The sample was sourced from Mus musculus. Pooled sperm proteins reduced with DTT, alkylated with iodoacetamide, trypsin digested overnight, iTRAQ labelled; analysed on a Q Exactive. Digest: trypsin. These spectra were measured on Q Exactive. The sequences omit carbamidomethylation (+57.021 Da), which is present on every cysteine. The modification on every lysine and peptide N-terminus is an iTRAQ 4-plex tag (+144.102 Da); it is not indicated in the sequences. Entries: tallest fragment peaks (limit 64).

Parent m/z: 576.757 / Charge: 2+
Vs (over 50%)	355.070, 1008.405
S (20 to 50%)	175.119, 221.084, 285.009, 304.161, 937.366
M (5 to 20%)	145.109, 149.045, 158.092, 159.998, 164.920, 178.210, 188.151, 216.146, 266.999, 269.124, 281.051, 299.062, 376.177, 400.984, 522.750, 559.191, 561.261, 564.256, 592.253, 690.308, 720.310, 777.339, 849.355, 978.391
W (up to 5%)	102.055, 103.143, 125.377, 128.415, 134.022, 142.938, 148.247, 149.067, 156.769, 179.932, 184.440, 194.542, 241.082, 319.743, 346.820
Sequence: ACSEQEER (firm)
Formula: C41[13C]3H73N14[15N]O19S
Calculated mass: 1151.4999 Da
Share of listed intensity explained: 40%
Cleavages seen: 7 of 7
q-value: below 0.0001
From protein: Syntaxin-16 (Stx16, Q8BVI5)
Organism: Mus musculus
Order taken from the database: none
Assigned peaks:
ion	m/z
y1 +R	175.119
y2 +E	304.161
y4 +QE	561.261
y5 +E	690.308
y6 +S	777.339
y7 +C	937.366
b1 +A	216.146
b2 +C	376.177
b4 +SE	592.253
b5 +Q	720.310
b6 +E	849.355
b7 +E	978.391
y1-NH3	158.092
a1	188.151
a4	564.256
Imm-E	102.055
whole tag	145.109